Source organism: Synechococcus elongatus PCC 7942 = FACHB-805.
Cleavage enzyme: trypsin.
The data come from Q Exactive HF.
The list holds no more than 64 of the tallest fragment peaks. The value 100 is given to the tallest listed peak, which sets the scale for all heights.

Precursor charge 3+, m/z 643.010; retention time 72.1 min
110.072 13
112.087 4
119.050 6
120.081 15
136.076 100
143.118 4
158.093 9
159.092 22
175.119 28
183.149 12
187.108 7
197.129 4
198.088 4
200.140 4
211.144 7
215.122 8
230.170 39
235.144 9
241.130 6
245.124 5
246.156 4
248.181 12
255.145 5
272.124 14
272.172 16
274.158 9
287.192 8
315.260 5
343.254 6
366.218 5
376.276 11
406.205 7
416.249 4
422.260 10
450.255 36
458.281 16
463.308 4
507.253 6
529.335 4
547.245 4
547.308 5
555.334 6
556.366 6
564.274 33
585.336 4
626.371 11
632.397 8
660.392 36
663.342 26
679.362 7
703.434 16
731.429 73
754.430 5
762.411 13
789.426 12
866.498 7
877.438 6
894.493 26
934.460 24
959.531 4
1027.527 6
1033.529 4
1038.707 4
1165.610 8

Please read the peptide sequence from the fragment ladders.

Precursor m/z = 643.010, charge = 3+, neutral mass = 1926.008 Da.

y series, read from the C-terminus, beginning at water plus a proton (19.018):
y1 175.119: +156.101 = R
y ion 406.205: +231.086 = a gap, perhaps A + C(+57.02)
y ion 507.253: +101.048 = T
y ion 564.274: +57.021 = G
y ion 663.342: +99.068 = V
y ion 762.411: +99.069 = V
y ion 877.438: +115.027 = D
y ion 934.460: +57.022 = G
y ion 1033.529: +99.069 = V
Remainder from the last y ion to MH+: 893.49 = an open gap

b series (read from the N-terminus; start 1.007, a proton):
b1 287.192: +286.185 = G with the terminal +229.16
b2 450.255: +163.063 = Y
b3 547.308: +97.053 = P
b4 660.392: +113.084 = L/I
b5 731.429: +71.037 = A
b6 894.493: +163.064 = Y
b ion 1165.610: +271.117 = a gap, perhaps D + R

Reading, N- to C-terminus: [+229.1629]-GYPLAYVGDVVGT[231.086 Da]R (unresolved stretches are given as masses). Leu and Ile weigh the same, so both are written L.

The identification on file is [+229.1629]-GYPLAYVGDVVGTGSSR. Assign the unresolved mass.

- GSS: calculated 231.086, observed 231.086
The peptide's calculated mass is 1926.005 Da.

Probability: 0.99
Marked peaks:
112.087,Imm-R-NH3
136.076,Imm-Y
158.093,y(1)-NH3
175.119,y(1)
183.149,int PL-CO
211.144,int PL
230.170,tag ion
245.124,y(2)-NH3
272.124,int VGD
287.192,b(1)
406.205,y(4)
422.260,a(2)
450.255,b(2)
507.253,y(5)
547.245,y(6)-NH3
547.308,b(3)
564.274,y(6)
632.397,a(4)
660.392,b(4)
663.342,y(7)
703.434,a(5)
731.429,b(5)
762.411,y(8)
866.498,a(6)
877.438,y(9)
894.493,b(6)
934.460,y(10)
1033.529,y(11)
1165.610,b(9)
Probable second peptide in the scan: [+229.1629]-LDPAQSEGIGFAIEPR (3+), giving y(2) 272.172, b(2) 458.281, b(3) 555.334, y(5) 585.336, b(4) 626.371, b(5) 754.430, y(7) 789.426, y(9) 959.531, b(8) 1027.527